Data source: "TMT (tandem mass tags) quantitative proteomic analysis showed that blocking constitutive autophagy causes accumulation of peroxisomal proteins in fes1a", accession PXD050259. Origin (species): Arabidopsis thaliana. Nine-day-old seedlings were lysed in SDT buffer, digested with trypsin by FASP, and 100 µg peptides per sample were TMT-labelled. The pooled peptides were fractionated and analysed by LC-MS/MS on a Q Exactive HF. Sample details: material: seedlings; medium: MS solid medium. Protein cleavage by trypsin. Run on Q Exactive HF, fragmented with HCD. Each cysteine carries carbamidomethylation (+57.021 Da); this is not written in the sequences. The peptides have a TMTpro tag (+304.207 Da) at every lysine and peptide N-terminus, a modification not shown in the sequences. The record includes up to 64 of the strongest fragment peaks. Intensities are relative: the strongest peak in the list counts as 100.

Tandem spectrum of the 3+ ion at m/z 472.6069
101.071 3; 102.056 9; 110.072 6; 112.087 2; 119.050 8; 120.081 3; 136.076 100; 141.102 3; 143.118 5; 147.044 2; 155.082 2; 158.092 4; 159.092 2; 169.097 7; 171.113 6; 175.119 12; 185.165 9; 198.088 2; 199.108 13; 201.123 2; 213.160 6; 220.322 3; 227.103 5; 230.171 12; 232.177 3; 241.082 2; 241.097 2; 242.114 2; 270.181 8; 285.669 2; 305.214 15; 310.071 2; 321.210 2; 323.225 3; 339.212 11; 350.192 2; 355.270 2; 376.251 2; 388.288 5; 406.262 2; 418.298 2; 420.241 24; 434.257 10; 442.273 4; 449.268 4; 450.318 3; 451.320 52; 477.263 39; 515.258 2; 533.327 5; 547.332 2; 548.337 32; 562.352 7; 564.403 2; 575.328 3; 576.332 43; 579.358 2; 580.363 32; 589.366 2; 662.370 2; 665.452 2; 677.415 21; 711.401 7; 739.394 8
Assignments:
y1 +K 451.320
y2 +E 580.363
y3 +P 677.415
y3(2+) 339.212
b1 +D 420.241
b2 +G 477.263
b3 +V 576.332
b4 +Y 739.394
y2-H2O 562.352
a2 449.268
a3 548.337
a4 711.401
internal-PE-CO 199.108
internal-PE 227.103
imm. E 102.056
imm. Y 136.076
cleaved tag 305.214
What it could be:
- DGVYPEK [high, 95%]
Formula: C52[13C]14H104N10[15N]4O19
Monoisotopic mass: 1414.7953 Da
Mass error: +2.5 ppm
Explained intensity: 71%
Cleavages seen: 6 of 6
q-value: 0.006
Neutral mass: 1414.799 Da